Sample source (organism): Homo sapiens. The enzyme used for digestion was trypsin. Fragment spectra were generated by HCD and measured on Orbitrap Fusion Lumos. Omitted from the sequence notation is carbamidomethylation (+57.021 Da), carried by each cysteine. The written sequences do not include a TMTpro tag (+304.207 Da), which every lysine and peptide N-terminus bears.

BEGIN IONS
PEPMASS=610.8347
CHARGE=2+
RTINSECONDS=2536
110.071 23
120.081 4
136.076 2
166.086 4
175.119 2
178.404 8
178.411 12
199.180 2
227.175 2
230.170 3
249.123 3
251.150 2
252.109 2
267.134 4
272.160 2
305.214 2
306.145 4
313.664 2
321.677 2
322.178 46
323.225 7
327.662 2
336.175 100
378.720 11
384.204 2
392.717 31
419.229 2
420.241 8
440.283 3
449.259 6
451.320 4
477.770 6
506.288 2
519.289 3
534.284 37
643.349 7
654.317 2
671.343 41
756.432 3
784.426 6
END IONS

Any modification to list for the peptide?
The answer is no.

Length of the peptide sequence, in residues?
8 residues long.

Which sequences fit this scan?
DNHLLGTF
Confidence in the match: 0.99

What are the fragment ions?
166.086 → y1
267.134 → y2
420.241 → b1
534.284 → b2
671.343 → b3
784.426 → b4
392.717 → b4²⁺
449.259 → b5²⁺
477.770 → b6²⁺
249.123 → y2-H2O
306.145 → y3-H2O
419.229 → y4-H2O
654.317 → b3-NH3
384.204 → b4-NH3²⁺
519.289 → b7-H2O²⁺
506.288 → a2
643.349 → a3
756.432 → a4
199.180 → LL-CO internal
227.175 → LL internal
251.150 → HL internal
252.109 → NH internal
272.160 → LGT internal
110.071 → imm H
120.081 → imm F
305.214 → whole tag

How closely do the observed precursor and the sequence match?
We calculate m/z 610.8334, so the error is +2.2 ppm.